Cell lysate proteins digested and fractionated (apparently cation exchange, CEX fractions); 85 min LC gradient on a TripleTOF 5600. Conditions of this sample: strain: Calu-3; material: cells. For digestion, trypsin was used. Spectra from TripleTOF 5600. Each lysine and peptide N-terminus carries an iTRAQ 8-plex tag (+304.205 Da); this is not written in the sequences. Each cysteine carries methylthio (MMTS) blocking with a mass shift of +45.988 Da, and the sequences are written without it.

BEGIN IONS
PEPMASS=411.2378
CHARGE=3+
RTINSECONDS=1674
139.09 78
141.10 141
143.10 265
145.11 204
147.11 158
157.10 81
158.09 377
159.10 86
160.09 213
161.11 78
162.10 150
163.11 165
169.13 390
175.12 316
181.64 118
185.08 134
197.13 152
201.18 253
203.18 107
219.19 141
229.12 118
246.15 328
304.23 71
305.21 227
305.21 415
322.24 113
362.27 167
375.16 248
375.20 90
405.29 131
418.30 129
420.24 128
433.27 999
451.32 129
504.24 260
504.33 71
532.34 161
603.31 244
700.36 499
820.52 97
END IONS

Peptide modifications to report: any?
No, there is none to report.

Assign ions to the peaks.
175.12: y1
246.15: y2
375.20: y3
504.24: y4
603.31: y5
700.36: y6
433.27: b1
532.34: b2
305.21: cleaved tag

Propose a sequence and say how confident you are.
- QVPVEEAR	99%

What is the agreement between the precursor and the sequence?
Against the calculated m/z of 411.2364, the error is +3.3 ppm.

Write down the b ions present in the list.
b1 and b2.

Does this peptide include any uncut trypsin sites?
No, none.

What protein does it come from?
Ras-related protein Ral-B (RALB, P11234), residues 137 to 144.